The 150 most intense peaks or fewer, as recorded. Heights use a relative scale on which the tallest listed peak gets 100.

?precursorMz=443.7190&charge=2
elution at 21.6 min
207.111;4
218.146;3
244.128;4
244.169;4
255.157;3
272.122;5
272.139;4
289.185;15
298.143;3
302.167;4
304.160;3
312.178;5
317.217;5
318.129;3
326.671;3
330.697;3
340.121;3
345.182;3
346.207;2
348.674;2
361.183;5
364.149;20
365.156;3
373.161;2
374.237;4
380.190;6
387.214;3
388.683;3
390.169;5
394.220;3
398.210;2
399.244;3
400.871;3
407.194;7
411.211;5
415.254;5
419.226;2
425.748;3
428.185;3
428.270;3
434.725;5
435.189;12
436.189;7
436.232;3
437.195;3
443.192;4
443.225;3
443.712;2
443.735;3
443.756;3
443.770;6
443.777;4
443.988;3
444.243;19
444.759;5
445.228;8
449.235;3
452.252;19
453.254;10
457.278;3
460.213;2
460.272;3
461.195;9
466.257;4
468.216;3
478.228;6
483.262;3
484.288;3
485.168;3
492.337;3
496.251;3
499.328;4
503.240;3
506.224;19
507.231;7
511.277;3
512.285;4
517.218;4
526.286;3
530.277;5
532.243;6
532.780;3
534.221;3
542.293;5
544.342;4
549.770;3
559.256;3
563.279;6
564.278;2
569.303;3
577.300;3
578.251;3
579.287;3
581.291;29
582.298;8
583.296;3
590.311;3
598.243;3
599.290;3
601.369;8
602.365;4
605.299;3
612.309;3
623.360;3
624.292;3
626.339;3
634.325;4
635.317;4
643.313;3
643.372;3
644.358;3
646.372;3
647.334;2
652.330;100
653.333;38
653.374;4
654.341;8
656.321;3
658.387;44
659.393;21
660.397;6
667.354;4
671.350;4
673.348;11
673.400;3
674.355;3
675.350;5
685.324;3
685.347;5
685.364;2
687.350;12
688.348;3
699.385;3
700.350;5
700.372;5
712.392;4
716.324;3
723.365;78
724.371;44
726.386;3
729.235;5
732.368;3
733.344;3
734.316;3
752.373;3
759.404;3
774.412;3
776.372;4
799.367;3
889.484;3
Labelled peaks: 218.146 y2, 289.185 y3, 452.252 y4, 581.291 y5, 652.330 y6, 326.671 y6²⁺, 723.365 y7, 435.189 b4, 598.243 b5, 563.279 y5-H2O, 634.325 y6-H2O, 207.111 a2, 407.194 a4, 272.122 internal AAE, 364.149 internal AEY, 365.156 internal AEY isotope, 436.189 b4 isotope, 437.195 b4 2nd isotope, 453.254 y4 isotope, 564.278 y5-H2O isotope, 582.298 y5 isotope, 583.296 y5 2nd isotope, 653.333 y6 isotope, 654.341 y6 2nd isotope, 724.371 y7 isotope
Possible sequences:
  YAAEYAAK (prob. 0.99)
Molecular formula: C41H59N9O13; Calculated monoisotopic mass: 885.4232 Da; Mass error: +0.2 ppm; Bonds covered: 6 of 7; Observed mass: 885.423 Da; Stretches of unproven order: A7-K8

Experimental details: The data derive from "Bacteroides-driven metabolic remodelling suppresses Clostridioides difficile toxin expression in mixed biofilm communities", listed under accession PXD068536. Sample source (organism): Phocaeicola dorei CL02T00C15. Recorded for this sample: strain: CL02T00C15; medium: SAB+ broth. The proteins underwent trypsin digestion. Data were collected on timsTOF Pro.